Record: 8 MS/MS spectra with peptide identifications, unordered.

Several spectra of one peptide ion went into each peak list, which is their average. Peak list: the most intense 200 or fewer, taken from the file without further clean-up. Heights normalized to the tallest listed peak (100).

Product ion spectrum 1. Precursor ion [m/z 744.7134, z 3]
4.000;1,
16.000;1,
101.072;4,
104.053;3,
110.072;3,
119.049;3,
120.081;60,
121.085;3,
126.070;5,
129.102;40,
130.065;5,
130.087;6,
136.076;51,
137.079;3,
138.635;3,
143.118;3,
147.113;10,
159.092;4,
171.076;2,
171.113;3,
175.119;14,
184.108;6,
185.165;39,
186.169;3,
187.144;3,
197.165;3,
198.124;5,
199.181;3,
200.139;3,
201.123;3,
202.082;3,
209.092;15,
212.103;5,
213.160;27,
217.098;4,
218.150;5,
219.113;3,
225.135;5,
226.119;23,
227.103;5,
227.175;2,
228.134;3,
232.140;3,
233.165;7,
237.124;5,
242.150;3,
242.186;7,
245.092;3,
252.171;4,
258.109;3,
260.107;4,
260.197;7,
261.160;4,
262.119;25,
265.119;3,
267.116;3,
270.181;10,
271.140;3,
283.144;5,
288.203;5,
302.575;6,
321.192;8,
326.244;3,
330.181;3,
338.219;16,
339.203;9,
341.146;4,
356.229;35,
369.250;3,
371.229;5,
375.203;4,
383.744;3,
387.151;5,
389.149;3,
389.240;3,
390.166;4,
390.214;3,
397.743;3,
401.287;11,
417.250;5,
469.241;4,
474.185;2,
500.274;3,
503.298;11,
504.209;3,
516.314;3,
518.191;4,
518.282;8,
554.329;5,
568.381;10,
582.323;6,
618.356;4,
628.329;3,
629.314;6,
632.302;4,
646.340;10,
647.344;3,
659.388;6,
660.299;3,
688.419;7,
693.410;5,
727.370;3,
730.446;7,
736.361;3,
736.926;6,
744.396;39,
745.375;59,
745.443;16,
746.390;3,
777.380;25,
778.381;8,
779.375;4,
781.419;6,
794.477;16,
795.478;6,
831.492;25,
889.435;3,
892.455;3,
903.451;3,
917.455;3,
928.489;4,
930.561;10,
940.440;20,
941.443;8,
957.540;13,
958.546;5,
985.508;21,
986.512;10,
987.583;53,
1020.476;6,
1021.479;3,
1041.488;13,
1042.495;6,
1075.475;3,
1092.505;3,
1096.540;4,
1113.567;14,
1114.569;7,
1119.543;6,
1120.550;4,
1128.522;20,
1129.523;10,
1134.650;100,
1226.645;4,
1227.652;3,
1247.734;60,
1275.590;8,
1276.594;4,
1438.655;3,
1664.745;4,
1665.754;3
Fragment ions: 120.08 F immonium; 136.08 Y immonium; 129.10 y1-H2O; 185.17 a2; 356.23 int. IKN; 213.16 b2; 777.38 y6; 940.44 y7; 1128.52 y9; 794.48 b7; 1041.49 y8; 957.54 b8; 568.38 b5; 147.11 y1; 1129.52 y9 13C; 646.34 y5; 518.28 y4; 778.38 y6 13C; 1275.59 y10; 941.44 y7 13C; 242.19 y2-H2O; 260.20 y2; 1042.50 y8 13C; 130.09 y1-NH3; 795.48 b7 13C; 629.31 y5-NH3; 958.55 b8 13C; 371.23 y3-H2O; 387.15 int. QEE; 341.15 int. NPE; 1664.75 y13; 469.24 int. KNPE; 390.17 int. PEY; 779.38 y6 13C2; 1276.59 y10 13C; 518.19 int. MQEE; 101.07 Q immonium; 1665.75 y13 13C; 121.09 F immonium 13C; 389.24 y3; 628.33 y5-H2O; 326.24 b3; 389.15 int. MQE; 504.21 int. NPEY; 186.17 a2 13C; 1438.66 y11; 137.08 Y immonium 13C; 104.05 M immonium; 647.34 y5 13C; 397.74 b7²⁺; 500.27 y4-H2O
Candidate peptides:
1. IVIKNPEYFSTYMQEELK: very high, 99%
Calculated mass: 2231.1184 Da
Share of listed intensity explained: 40%
Backbone bonds with an ion: 14 of 17

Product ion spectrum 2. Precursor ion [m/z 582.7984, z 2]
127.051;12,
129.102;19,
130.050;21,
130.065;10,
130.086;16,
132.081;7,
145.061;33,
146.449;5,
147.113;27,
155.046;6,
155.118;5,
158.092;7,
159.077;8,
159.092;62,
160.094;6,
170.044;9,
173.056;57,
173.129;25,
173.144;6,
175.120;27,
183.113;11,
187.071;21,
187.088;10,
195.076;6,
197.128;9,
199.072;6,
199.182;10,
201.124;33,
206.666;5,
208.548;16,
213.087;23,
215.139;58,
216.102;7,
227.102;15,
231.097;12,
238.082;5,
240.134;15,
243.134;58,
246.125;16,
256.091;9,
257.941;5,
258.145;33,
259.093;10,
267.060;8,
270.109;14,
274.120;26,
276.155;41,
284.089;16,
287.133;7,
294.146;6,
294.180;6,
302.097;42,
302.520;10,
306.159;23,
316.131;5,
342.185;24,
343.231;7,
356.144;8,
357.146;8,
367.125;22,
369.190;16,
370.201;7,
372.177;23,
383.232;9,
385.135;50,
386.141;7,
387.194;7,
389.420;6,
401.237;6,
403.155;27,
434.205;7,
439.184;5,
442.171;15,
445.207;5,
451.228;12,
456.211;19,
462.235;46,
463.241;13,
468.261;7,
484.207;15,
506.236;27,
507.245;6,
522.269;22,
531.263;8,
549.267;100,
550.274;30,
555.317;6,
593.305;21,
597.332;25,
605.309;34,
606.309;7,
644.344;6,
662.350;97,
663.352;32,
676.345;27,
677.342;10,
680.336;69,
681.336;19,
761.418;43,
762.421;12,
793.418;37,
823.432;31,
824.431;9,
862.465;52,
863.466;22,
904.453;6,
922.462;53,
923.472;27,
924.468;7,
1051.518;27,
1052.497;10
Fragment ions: 680.34 y6; 215.14 a2; 243.13 b2; 922.46 y8; 793.42 y7; 175.12 y1; 1051.52 y9; 923.47 y8 13C; 372.18 b3; 522.27 y4; 593.31 y5; 681.34 y6 13C; 451.23 y3; 434.21 y3-NH3; 158.09 y1-NH3; 924.47 y8 13C2; 287.13 y2-NH3; 904.45 y8-H2O
Candidate peptides:
1. IEEISAAFER: very high, 99%
Calculated mass: 1163.5823 Da
Share of listed intensity explained: 22%
Backbone bonds with an ion: 8 of 9

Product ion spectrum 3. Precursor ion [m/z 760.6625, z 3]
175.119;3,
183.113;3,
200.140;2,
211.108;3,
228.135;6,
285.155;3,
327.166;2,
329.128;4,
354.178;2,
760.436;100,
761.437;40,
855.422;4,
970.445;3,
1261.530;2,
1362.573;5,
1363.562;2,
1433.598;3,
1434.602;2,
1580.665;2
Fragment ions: 228.14 b2; 1362.57 y11; 329.13 int. PAC[+57.0215]; 855.42 y7; 211.11 b2-NH3; 1433.60 y12; 970.45 y8; 285.16 b3; 1434.60 y12 13C; 1363.56 y11 13C; 1261.53 y10; 354.18 b4-H2O; 1580.67 y13; 200.14 a2
Candidate peptides:
1. INGSPAC[+57.0215]FATC[+57.0215]MDSSNEYKK: high, 90%
Calculated mass: 2278.9657 Da
Share of listed intensity explained: 23%
Backbone bonds with an ion: 8 of 19

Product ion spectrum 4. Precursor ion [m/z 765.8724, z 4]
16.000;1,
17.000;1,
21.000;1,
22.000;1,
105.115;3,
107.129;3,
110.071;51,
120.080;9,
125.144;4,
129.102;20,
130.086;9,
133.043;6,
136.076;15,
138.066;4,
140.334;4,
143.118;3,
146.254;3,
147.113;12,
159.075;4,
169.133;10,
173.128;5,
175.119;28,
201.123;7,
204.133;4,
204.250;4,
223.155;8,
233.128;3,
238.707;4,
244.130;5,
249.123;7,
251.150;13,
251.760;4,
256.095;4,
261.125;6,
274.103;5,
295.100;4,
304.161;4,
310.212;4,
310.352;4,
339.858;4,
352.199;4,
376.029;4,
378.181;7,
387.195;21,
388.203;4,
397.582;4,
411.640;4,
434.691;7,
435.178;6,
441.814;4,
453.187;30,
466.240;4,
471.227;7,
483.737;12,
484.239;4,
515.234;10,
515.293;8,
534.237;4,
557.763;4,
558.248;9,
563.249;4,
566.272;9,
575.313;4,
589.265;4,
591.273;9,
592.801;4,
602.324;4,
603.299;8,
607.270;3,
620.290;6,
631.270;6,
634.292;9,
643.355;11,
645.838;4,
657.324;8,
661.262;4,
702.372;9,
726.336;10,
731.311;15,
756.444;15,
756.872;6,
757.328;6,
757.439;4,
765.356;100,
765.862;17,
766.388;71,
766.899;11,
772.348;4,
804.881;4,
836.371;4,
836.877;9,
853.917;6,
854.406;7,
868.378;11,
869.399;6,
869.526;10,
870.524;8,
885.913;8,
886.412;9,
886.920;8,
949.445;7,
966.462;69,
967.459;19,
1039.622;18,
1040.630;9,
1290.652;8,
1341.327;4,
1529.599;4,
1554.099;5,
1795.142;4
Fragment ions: 110.07 H immonium; 129.10 y1-H2O; 765.86 prec⁴⁺; 136.08 Y immonium; 731.31 y6; 147.11 y1; 868.38 y7; 726.34 b13²⁺; 515.23 y4; 886.41 b16²⁺ 13C; 702.37 b7; 130.09 y1-NH3; 886.92 b16²⁺ 13C2; 885.91 b16²⁺; 603.30 b6; 1290.65 y11; 201.12 b2; 434.69 y7²⁺; 378.18 y3; 133.04 C(cam) immonium; 173.13 a2; 575.31 a6; 466.24 b5; 645.84 y11²⁺; 352.20 int. LHT; 836.37 b15²⁺; 557.76 b10²⁺; 310.21 int. PVI
Candidate peptides:
1. ISGAHHVHQM[+15.9949]AEHYGVPVILHTDHC[+57.0215]AK: very high, 99%
Calculated mass: 3059.4607 Da
Share of listed intensity explained: 27%
Backbone bonds with an ion: 13 of 26

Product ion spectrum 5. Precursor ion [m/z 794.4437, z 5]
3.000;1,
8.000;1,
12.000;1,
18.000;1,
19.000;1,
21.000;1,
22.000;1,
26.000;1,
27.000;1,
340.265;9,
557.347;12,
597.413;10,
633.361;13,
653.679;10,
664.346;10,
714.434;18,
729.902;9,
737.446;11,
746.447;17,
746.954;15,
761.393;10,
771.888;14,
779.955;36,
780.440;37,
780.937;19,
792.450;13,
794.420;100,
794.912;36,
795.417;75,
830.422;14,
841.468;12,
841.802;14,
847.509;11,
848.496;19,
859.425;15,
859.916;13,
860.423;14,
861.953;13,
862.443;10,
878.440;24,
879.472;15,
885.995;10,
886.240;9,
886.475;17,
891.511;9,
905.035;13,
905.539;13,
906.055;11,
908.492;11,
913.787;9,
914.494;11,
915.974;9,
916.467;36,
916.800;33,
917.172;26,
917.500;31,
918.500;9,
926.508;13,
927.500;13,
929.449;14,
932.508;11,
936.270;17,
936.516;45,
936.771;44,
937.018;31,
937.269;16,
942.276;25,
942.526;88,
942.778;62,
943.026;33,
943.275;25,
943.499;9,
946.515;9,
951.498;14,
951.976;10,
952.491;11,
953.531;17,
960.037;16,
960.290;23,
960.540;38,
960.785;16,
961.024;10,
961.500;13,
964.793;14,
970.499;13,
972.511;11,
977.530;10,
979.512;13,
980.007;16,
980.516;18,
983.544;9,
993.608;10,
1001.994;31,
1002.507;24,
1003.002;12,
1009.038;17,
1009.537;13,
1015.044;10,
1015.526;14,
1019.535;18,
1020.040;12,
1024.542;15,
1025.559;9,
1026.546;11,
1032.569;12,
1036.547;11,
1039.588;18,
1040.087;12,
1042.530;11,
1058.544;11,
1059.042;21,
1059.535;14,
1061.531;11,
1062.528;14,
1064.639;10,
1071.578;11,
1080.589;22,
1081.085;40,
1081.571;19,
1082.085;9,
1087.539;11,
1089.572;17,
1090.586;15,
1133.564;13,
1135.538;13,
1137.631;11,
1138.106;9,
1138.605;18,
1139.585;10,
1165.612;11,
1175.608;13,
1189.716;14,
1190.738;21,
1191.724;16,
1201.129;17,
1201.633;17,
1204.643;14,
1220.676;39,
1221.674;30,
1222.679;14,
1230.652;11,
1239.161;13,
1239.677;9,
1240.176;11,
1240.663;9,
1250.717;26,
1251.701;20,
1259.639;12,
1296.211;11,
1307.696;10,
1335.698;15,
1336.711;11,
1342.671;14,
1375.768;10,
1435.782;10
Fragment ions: 942.53 y8-H2O; 1081.09 y19²⁺ 13C; 1220.68 y10; 960.54 y8; 1221.67 y10 13C; 1250.72 b12; 1080.59 y19²⁺; 1251.70 b12 13C; 848.50 b16²⁺; 1081.57 y19²⁺ 13C2; 1039.59 b20²⁺; 746.45 b14²⁺; 1335.70 y11; 746.95 b14²⁺ 13C; 1222.68 y10 13C2; 830.42 y7-NH3; 905.04 b17²⁺; 905.54 b17²⁺ 13C; 1239.16 y22²⁺; 1040.09 b20²⁺ 13C; 1336.71 y11 13C; 1071.58 y19-H2O²⁺; 906.06 b17²⁺ 13C2; 1230.65 y22-NH3²⁺; 737.45 b14-H2O²⁺; 1240.18 y22²⁺ 13C2; 597.41 b5; 1064.64 b10; 993.61 b9; 1239.68 y22²⁺ 13C; 1082.09 y19²⁺ 13C3; 340.27 b3; 1240.66 y22²⁺ 13C3
Candidate peptides:
1. ILLTRPAVEAGEKLGFLPGDLSQKVDPYLRPLYDAL: high, 90%
Calculated mass: 3967.1823 Da
Share of listed intensity explained: 24%
Backbone bonds with an ion: 12 of 35

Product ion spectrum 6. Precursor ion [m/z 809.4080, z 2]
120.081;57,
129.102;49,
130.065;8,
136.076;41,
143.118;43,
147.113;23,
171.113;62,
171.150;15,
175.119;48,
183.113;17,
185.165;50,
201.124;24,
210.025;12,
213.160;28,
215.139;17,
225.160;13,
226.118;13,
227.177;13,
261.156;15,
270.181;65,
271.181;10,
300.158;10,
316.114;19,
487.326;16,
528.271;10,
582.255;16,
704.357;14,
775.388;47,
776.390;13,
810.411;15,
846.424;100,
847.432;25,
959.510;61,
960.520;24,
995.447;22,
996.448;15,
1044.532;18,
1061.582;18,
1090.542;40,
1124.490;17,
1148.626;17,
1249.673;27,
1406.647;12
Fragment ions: 846.42 y8; 959.51 y9; 185.17 a2; 175.12 y1; 775.39 y7; 1090.54 y10; 213.16 b2; 847.43 y8 13C; 960.52 y9 13C; 316.11 int. EDA; 704.36 y6; 776.39 y7 13C; 528.27 b5
Candidate peptides:
1. IVEDAMIAANIC[+57.0215]AAR: very high, 99%
Calculated mass: 1616.8014 Da
Share of listed intensity explained: 41%
Backbone bonds with an ion: 7 of 14

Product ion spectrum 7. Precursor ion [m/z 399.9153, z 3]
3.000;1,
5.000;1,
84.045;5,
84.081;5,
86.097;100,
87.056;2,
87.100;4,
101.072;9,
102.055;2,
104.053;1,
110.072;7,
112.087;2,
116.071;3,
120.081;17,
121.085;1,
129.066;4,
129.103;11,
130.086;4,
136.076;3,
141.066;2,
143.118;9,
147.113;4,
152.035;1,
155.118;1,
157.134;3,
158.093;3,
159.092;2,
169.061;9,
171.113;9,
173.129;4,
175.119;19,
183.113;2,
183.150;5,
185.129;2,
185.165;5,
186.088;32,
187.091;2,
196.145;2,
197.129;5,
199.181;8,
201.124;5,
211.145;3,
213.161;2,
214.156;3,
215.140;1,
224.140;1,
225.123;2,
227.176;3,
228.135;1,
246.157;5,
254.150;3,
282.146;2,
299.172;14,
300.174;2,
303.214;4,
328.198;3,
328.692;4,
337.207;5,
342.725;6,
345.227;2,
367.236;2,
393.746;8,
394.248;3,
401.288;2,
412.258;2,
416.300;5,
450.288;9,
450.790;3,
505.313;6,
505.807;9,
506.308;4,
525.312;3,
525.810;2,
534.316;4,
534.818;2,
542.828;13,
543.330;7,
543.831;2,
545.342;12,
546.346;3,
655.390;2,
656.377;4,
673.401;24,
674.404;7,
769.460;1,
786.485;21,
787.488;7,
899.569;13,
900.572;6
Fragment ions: 86.10 L/I immonium; 186.09 int. GQ; 673.40 y5; 786.49 y6; 175.12 y1; 299.17 b3; 542.83 y9²⁺; 899.57 y7; 545.34 y4; 101.07 Q immonium; 143.12 a2; 505.81 y8-NH3²⁺; 450.29 y7²⁺; 171.11 b2; 393.75 y6²⁺; 199.18 int. LL-CO; 787.49 y6 13C; 543.33 y9²⁺ 13C; 674.40 y5 13C; 505.31 y8-H2O²⁺; 900.57 y7 13C; 84.08 K-NH3 immonium; 416.30 y3; 84.05 E-H2O immonium; 337.21 y5²⁺; 87.10 L/I immonium 13C; 328.69 y5-NH3²⁺; 656.38 y5-NH3; 303.21 y2; 534.32 y9-NH3²⁺; 506.31 y8-NH3²⁺ 13C; 158.09 y1-NH3; 450.79 y7²⁺ 13C; 394.25 y6²⁺ 13C; 328.20 y5-H2O²⁺; 227.18 int. LL; 546.35 y4 13C; 543.83 y9²⁺ 13C2; 282.15 b3-NH3; 187.09 int. GQ 13C; 102.06 E immonium; 300.17 b3 13C; 412.26 b4; 534.82 y9-NH3²⁺ 13C; 655.39 y5-H2O; 112.09 R-NH3 immonium; 769.46 y6-NH3
Candidate peptides:
1. IGQLLQELKR: very high, 99%
Calculated mass: 1196.7241 Da
Share of listed intensity explained: 74%
Backbone bonds with an ion: 9 of 9

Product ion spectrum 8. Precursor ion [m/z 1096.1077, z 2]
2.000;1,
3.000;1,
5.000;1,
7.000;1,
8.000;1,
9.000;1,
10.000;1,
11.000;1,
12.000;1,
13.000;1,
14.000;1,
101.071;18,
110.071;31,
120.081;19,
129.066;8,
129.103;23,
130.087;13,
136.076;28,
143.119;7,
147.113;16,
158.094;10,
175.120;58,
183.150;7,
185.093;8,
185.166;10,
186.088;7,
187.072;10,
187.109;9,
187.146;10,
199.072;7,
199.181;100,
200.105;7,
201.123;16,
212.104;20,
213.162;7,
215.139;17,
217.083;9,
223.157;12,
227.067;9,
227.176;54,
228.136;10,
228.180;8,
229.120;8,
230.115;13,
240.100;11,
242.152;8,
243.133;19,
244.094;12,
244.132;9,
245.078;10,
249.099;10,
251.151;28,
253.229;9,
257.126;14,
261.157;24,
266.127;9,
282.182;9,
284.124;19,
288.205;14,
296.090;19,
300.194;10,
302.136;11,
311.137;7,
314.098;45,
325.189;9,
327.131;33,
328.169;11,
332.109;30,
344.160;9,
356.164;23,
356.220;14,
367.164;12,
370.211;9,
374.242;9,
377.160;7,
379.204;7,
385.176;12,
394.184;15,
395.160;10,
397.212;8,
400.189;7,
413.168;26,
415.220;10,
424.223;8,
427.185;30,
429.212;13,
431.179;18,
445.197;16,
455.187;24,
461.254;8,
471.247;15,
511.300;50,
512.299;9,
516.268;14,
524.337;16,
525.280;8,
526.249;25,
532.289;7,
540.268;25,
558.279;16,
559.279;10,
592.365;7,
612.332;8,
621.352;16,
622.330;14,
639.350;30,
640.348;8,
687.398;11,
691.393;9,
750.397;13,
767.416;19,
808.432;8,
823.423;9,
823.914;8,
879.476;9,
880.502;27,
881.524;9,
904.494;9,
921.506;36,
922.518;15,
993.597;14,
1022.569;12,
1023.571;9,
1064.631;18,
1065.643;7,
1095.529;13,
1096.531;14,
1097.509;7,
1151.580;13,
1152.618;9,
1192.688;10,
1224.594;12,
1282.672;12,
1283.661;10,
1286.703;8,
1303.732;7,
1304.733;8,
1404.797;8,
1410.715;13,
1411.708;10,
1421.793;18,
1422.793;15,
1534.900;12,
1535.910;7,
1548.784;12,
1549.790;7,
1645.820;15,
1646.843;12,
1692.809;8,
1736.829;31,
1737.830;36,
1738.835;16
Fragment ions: 199.18 a2; 227.18 b2; 511.30 y4; 314.10 int. EDS-H2O; 110.07 H immonium; 332.11 int. EDS; 880.50 y7; 540.27 b5-H2O; 261.16 y2; 129.10 y1-H2O; 284.12 int. DSV-H2O; 767.42 y6; 1421.79 y12; 431.18 int. EDSV; 101.07 Q immonium; 1064.63 y9; 147.11 y1; 445.20 int. IEDS; 558.28 b5; 394.18 int. QQH; 1422.79 y12 13C; 471.25 b4; 622.33 y5-NH3; 356.22 b3; 993.60 y8; 750.40 y6-NH3; 130.09 y1-NH3; 429.21 int. TQQA; 328.17 int. QQA; 302.14 int. DSV; 559.28 b5 13C; 300.19 int. SVL; 1192.69 y10; 415.22 int. DSVL; 282.18 int. SVL-H2O; 370.21 int. LQQ; 512.30 y4 13C; 244.13 y2-NH3; 374.24 y3; 228.18 b2 13C; 1304.73 y11-NH3 13C; 1303.73 y11-NH3; 1065.64 y9 13C; 379.20 int. QHL
Candidate peptides:
1. IIEDSVLTQQALLQQHLNK: very high, 99%
Calculated mass: 2190.2008 Da
Share of listed intensity explained: 39%
Backbone bonds with an ion: 14 of 18

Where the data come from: The sample derives from Escherichia coli. Fragmentation was carried out by HCD.